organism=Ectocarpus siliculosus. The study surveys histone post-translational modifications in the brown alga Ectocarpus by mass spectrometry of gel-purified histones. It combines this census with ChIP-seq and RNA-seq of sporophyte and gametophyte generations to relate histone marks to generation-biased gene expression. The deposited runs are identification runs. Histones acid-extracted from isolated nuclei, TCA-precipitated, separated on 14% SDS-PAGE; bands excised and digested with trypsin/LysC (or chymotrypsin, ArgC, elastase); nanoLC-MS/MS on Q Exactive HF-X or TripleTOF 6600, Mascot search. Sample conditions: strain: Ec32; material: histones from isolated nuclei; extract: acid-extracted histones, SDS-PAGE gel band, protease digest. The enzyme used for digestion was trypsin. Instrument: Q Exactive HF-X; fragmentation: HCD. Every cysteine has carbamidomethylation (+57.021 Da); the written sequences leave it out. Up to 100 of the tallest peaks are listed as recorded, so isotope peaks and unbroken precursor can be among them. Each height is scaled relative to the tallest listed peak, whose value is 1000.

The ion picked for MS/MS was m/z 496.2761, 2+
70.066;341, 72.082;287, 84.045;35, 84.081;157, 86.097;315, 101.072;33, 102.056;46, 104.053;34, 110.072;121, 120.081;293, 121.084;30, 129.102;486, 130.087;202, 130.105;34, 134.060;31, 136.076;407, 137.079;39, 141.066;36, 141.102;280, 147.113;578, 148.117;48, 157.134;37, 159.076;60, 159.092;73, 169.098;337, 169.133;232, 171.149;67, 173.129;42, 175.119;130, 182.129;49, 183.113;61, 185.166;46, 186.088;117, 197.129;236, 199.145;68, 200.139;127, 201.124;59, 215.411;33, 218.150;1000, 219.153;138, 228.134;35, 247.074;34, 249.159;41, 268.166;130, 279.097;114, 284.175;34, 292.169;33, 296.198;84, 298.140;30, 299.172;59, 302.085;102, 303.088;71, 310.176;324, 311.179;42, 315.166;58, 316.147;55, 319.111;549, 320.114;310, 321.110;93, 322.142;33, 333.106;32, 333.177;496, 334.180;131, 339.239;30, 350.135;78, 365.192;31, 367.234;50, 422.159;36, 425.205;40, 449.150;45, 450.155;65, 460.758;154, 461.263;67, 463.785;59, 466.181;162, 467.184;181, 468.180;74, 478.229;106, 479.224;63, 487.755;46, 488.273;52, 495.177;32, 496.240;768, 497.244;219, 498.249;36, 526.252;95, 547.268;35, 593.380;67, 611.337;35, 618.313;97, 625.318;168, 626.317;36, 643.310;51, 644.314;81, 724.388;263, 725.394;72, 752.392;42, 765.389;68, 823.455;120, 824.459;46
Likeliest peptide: APVVVTDYK
Confidence in the match: 99%
PTMs: none
Elemental formula: C46H74N10O14
Calculated monoisotopic mass: 990.5386 Da
Error: -1.0 ppm
Share of listed intensity explained: 37%
Backbone bonds with an ion: 8 of 8
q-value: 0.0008
Protein match: Uncharacterized protein (Esi_0062_0007, D8LR21)
Residues: 34-42
Species: Ectocarpus siliculosus
Order taken from the database: none
Assigned peaks: 70.066 (imm(P)), 72.082 (imm(V)), 84.081 (imm(K-17)), 129.102 (y1-18), 130.087 (y1-17), 130.105 (y1-18 iso1), 136.076 (imm(Y)), 137.079 (imm(Y) iso1), 141.102 (a2), 147.113 (y1), 148.117 (y1 iso1), 169.098 (b2), 268.166 (b3), 296.198 (PVV internal), 310.176 (y2), 311.179 (y2 iso1), 339.239 (a4), 367.234 (b4), 425.205 (y3), 460.758 (y8(2+)), 461.263 (y8(2+) iso1), 526.252 (y4), 611.337 (PVVVTD internal), 625.318 (y5), 626.317 (y5 iso1), 724.388 (y6), 725.394 (y6 iso1), 823.455 (y7), 824.459 (y7 iso1)